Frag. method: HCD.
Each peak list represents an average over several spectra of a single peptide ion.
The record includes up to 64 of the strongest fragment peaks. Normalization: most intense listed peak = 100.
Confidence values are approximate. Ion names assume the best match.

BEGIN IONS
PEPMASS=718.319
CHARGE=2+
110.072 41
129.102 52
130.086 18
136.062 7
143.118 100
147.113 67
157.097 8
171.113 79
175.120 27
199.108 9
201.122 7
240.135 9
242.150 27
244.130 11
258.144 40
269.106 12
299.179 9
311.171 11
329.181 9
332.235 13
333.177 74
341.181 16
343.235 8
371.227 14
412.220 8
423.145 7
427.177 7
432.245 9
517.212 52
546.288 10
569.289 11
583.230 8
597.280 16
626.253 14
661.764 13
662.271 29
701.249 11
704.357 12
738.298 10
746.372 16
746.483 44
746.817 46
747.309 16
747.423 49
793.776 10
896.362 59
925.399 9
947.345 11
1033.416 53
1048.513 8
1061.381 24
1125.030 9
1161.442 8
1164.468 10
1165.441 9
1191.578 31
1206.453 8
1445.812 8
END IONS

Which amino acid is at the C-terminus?
K, lysine.

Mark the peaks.
147.113  y1 +K
333.177  y3 +GE
432.245  y4 +V
546.288  y5 +N
704.357  y7 +SA
171.113  b2 +GI
242.150  b3 +A
329.181  b4 +S
597.280  b6 +MH
129.102  y1-18
130.086  y1-17
258.144  y2-18
311.171  b4-18
143.118  a2
569.289  a6
427.177  int. ASMH
110.072  imm. H

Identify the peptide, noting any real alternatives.
GIASMHC(diox)SANVGEK, near certain

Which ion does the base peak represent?
The peak at m/z 143.118 belongs to a2, i.e. the first 2 residues (GI), charge 1+, minus CO.

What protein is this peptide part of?
Phosphoenolpyruvate carboxykinase (ATP) (pckA, P22259), residues 227 to 240.